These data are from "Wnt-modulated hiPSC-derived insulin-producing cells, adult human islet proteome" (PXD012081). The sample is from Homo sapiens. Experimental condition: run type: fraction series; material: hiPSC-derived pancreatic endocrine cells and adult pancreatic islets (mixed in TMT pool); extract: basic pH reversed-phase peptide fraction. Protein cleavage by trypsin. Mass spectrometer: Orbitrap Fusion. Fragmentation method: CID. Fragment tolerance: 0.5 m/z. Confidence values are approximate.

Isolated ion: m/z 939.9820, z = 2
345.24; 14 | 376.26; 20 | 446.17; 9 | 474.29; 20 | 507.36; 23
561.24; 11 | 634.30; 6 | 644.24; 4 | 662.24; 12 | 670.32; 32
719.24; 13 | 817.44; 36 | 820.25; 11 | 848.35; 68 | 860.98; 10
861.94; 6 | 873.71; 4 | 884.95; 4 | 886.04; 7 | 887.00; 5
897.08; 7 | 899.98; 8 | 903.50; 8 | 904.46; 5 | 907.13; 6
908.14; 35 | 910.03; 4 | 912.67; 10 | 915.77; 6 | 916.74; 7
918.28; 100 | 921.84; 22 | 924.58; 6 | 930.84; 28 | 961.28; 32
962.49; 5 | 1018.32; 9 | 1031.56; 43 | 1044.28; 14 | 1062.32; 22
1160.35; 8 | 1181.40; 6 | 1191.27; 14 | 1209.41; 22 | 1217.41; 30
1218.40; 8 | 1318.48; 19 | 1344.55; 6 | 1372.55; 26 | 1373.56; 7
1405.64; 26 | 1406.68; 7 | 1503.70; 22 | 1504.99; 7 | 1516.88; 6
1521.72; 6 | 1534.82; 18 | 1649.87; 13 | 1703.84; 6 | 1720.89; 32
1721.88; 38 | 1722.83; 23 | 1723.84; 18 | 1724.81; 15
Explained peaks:
y1 +K[TMT6plex] 376.26
y2 +M 507.36
y3 +Y 670.32
y4 +F 817.44
y5 +T 918.28
y6 +I 1031.56
y7 +E 1160.35
y8 +G 1217.41
y9 +T 1318.48
y10 +S 1405.64
y11 +E 1534.82
b1 +[TMT6plex]-D 345.24
b2 +E 474.29
b3 +S 561.24
b4 +T 662.24
b5 +G 719.24
b6 +E 848.35
b7 +I 961.28
b8 +T 1062.32
b9 +F 1209.41
b10 +Y 1372.55
b11 +M 1503.70
y11-H2O 1516.88
b4-H2O 644.24
b8-H2O 1044.28
a2 446.17
a4 634.30
a6 820.25
a9 1181.40
a10 1344.55
p-H2O++ 930.84
y8 iso1 1218.40
b10 iso1 1373.56
y10 iso1 1406.68
Call: [TMT6plex]-DESTGEITFYMK[TMT6plex] (prob. 0.99)
Monoisotopic mass: 1877.9487 Da
Mass error: +0.4 ppm
Cleavages seen: 11 of 11
Protein match: Probable phospholipid-transporting ATPase IIA (ATP9A, O75110)
Position in protein: 557-568
Organism: Homo sapiens